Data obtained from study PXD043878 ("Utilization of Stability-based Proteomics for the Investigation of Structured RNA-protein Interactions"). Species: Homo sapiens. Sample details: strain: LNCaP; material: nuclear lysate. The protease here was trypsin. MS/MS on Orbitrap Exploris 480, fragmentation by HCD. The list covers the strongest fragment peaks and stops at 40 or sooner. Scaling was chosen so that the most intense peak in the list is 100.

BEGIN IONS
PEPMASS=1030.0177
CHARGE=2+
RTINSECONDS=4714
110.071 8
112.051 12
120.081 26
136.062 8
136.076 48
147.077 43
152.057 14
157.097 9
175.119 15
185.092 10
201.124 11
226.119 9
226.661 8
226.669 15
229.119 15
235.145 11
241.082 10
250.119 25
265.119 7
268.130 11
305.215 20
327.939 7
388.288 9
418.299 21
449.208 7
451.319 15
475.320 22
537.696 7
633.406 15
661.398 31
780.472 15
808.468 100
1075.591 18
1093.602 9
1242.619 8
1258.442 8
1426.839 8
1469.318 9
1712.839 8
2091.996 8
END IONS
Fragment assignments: 147.077 is y1 +Q, 418.299 is b1 +(+304.21)-I, 475.320 is b2 +G, 661.398 is b3 +W, 808.468 is b4 +F, 1093.602 is b7 +PST, 1075.591 is b7-18, 633.406 is a3, 780.472 is a4, 157.097 is internal PS-28, 185.092 is internal PS, 201.124 is internal VE-28, 229.119 is internal VE, 265.119 is internal TY, 120.081 is imm. F, 136.076 is imm. Y, 305.215 is cleaved tag
Putative IDs:
1. (+304.21)-IGWFPSTYVEEEGIQ [fairly confident, 90%]
PTMs: a TMTpro tag on the N-terminus; Formula: C90[13C]7H140N18[15N]2O29; Theoretical neutral mass: 2058.0271 Da; Error: -3.0 ppm; Intensity explained: 64%; Cleavages seen: 6 of 14; From protein: Guanine nucleotide exchange factor VAV2 (VAV2, P52735); Residues: 864-878; Protein's organism: Homo sapiens; Precursor neutral mass: 2058.021 Da